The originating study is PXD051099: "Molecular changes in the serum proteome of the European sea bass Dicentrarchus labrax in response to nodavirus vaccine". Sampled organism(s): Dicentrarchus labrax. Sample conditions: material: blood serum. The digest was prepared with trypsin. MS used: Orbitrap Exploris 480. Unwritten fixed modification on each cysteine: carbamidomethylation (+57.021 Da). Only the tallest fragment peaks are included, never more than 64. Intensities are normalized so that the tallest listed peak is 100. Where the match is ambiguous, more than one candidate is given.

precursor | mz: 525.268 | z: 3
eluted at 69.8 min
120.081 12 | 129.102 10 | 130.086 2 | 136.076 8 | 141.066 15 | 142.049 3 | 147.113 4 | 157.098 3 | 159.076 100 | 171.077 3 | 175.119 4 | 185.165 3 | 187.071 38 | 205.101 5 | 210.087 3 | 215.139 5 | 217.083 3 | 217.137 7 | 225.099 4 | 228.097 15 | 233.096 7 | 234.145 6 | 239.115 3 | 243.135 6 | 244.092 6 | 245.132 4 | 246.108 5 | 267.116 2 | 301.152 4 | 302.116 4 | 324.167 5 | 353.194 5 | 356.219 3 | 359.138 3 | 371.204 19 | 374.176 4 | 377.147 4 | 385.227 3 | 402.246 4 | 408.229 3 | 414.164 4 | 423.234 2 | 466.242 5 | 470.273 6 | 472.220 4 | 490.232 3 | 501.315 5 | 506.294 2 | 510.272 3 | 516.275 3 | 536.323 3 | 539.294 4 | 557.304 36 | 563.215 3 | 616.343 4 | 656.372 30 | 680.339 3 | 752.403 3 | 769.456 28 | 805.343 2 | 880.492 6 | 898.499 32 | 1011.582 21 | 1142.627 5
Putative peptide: DAGSTMLELVSVHSK - 99%
PTMs: none
Molecular formula: C66H112N18O24S
Monoisotopic mass: 1572.7818 Da
Bonds covered: 12 of 14
Protein: B30.2/SPRY domain-containing protein (si:ch211-14a17.10, A0A8P4GA14)
Organism: Dicentrarchus labrax
Precursor neutral mass: 1572.782 Da
Fragment annotation:
mz,ion
129.102,y1-H2O
130.086,y1-NH3
147.113,y1
159.076,a2
187.071,b2
205.101,internal TM-CO
215.139,internal LE-CO
217.137,internal ML-CO
225.099,internal HS
228.097,internal GST-H2O
233.096,internal TM
234.145,y2
243.135,internal LE
244.092,b3
245.132,internal ML
246.108,internal GST
324.167,internal SVH
353.194,y3-H2O
356.219,internal LEL
371.204,y3
374.176,internal MLE
377.147,internal GSTM
385.227,y7++
414.164,b5-H2O
423.234,internal VSVH
470.273,y4
506.294,y9++
539.294,y5-H2O
557.304,y5
563.215,b6
656.372,y6
769.456,y7
805.343,b8
880.492,y8-H2O
898.499,y8
1011.582,y9
1142.627,y10